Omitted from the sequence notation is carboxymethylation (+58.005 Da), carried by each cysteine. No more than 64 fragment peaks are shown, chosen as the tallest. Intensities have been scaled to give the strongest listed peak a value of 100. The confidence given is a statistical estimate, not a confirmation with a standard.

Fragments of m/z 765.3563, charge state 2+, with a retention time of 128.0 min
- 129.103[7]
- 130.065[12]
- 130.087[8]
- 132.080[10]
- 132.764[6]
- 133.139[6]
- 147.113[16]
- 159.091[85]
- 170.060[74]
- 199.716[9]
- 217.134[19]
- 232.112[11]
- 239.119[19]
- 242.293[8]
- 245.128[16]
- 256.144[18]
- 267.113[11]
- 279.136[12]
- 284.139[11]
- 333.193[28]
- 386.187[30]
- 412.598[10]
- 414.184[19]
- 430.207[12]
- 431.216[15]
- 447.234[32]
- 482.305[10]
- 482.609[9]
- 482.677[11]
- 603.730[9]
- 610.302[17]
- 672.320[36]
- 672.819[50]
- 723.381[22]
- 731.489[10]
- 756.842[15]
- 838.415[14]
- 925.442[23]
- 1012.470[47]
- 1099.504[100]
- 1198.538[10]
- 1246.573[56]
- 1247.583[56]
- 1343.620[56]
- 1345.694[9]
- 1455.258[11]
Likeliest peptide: WPFSSSDLYNWK (99%)
Formula: C74H96N16O20; Theoretical neutral mass: 1528.6987 Da; Peptide ends: one end was not made by the enzyme
Annotated peaks: 129.103: y(1)-H2O; 130.087: y(1)-NH3; 147.113: y(1); 159.091: W immonium; 217.134: internal PF-CO; 245.128: internal PF; 256.144: a(2); 284.139: b(2); 333.193: y(2); 430.207: y(3)-NH3; 447.234: y(3); 610.302: y(4); 672.320: y(11)++; 672.819: y(11)++ iso1; 723.381: y(5); 756.842: prec-NH3++; 838.415: y(6); 925.442: y(7); 1012.470: y(8); 1099.504: y(9); 1246.573: y(10); 1247.583: y(10) iso1; 1343.620: y(11)

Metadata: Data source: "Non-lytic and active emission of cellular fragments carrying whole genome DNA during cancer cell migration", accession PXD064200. organism=Mus musculus. The peptides result from digestion with trypsin. The peptides were measured on Orbitrap Fusion.